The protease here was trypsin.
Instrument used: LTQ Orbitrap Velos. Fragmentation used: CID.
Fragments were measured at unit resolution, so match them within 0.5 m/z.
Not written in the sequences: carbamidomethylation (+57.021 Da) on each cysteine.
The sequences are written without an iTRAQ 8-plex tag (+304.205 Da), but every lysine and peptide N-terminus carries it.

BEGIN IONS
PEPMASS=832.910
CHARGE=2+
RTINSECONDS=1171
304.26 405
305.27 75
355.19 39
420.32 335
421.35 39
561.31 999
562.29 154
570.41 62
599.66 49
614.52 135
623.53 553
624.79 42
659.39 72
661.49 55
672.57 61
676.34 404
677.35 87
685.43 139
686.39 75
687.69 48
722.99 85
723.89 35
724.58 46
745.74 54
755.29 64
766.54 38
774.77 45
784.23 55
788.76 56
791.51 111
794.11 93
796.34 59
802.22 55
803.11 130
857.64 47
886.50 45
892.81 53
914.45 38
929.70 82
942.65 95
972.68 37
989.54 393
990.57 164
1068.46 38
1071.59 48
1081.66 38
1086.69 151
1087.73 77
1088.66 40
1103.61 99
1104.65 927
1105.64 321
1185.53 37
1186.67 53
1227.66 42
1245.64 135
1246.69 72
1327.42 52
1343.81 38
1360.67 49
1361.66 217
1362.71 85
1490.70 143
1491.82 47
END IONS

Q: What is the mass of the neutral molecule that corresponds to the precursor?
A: M = (m/z − 1.00728) × 2 = 1663.805 Da.

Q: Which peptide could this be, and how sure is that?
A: DLQGRDDAGEER (almost certain)

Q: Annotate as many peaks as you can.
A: y2 at 304.26, b1 at 420.32, b1 13C at 421.35, y5 at 561.31, y5 13C at 562.29, y11-H2O++ at 614.52, y11++ at 623.53, y6-NH3 at 659.39, b3 at 661.49, y6 at 676.34, y6 13C at 677.35, y7 at 791.51, b5-NH3 at 857.64, b6-NH3 at 972.68, b6 at 989.54, b6 13C at 990.57, b7-H2O at 1086.69, b7-H2O 13C at 1087.73, b7 at 1104.65, b7 13C at 1105.64, y11-H2O at 1227.66, y11 at 1245.64, y11 13C at 1246.69, b10-H2O at 1343.81, b10 at 1361.66, b10 13C at 1362.71, b11 at 1490.70, b11 13C at 1491.82

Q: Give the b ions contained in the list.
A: b1, b3, b6, b7, b10 and b11.